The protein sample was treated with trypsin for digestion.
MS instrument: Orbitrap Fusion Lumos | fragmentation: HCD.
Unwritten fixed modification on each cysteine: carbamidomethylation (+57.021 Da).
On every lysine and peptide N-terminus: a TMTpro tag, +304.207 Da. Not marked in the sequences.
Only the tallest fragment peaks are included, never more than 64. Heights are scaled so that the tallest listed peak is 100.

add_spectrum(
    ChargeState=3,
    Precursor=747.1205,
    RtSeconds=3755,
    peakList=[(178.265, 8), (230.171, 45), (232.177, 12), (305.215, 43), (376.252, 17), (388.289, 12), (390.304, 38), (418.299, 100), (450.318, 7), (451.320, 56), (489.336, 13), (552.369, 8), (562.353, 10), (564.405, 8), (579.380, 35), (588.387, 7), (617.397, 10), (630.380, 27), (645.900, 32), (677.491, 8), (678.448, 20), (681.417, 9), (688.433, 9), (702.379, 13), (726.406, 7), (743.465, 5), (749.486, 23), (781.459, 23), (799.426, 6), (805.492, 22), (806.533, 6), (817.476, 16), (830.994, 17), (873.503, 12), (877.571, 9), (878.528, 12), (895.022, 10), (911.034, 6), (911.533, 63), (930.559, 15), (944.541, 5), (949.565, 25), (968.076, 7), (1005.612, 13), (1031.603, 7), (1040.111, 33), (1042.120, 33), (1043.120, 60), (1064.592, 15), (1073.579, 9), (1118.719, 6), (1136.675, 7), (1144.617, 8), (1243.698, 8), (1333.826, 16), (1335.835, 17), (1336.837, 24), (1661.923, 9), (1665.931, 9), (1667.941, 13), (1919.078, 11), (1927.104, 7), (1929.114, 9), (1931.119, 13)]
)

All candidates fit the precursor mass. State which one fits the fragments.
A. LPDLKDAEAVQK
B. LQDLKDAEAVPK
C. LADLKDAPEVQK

Answer A: LPDLKDAEAVQK. Tally of matched b and y ions: 18 for A, 4 for B and 10 for C.

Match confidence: 99%
Annotated peaks: {"cleaved tag": 305.215, "a1": 390.304, "b1": 418.299, "y1": 451.320, "y2-NH3": 562.353, "y2": 579.380, "b5²⁺": 588.387, "b3": 630.380, "b6²⁺": 645.900, "y3": 678.448, "b7²⁺": 681.417, "b4": 743.465, "y4": 749.486, "b9²⁺": 781.459, "y9²⁺": 805.492, "b10²⁺": 830.994, "internal-PDLKD": 873.503, "y5": 878.528, "b11²⁺": 895.022, "y11²⁺": 911.533, "internal-PDLKDA": 944.541, "y6": 949.565, "y7": 1064.592}
Probably co-isolated: AIQAELLK [z=2] - b2 489.336, y2 564.405, b3 617.397, y3 677.491, b4 688.433, y4 806.533, b5 817.476, y5 877.571, b6 930.559, y7 1118.719